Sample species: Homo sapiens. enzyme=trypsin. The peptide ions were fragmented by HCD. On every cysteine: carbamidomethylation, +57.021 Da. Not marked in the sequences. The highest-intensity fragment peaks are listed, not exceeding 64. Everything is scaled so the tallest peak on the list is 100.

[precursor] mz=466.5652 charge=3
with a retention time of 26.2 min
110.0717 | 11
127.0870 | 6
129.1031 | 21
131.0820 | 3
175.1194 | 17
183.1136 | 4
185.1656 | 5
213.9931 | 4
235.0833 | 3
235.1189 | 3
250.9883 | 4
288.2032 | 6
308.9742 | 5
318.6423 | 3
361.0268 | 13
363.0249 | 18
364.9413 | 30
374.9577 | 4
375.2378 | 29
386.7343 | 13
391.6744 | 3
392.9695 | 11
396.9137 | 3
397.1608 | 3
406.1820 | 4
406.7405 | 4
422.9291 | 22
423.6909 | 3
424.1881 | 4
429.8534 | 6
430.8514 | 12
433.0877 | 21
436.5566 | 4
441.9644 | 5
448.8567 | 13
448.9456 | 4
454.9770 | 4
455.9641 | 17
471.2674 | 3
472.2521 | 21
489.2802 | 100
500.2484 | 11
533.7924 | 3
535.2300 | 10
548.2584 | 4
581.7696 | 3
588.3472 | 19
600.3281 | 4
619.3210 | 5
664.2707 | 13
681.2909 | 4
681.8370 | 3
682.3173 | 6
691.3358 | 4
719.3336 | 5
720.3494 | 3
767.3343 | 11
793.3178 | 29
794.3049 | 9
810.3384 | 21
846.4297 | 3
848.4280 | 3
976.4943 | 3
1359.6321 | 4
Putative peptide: [Carbamyl]-KNHEEEVNSLR
Match confidence: 0.99
Modified residues: carbamylation on the N-terminus
Monoisotopic mass: 1396.6695 Da
Protein match: Keratin, type I cuticular Ha5 (KRT35, Q92764)
Residues: 233-243
Species: Homo sapiens
Residues the ladder does not order: K1-E4
Matched peaks: 489.2802 [y4], 375.2378 [y3], 793.3178 [b6-NH3], 810.3384 [b6], 472.2521 [y4-NH3], 588.3472 [y5], 175.1194 [y1], 664.2707 [b5-NH3], 110.0717 [immonium H], 535.2300 [b4-NH3], 288.2032 [y2], 548.2584 [y9-NH3 2+], 681.2909 [b5], 406.1820 [b3-NH3], 846.4297 [y7], 397.1608 [b6-NH3 2+], 471.2674 [y4-H2O]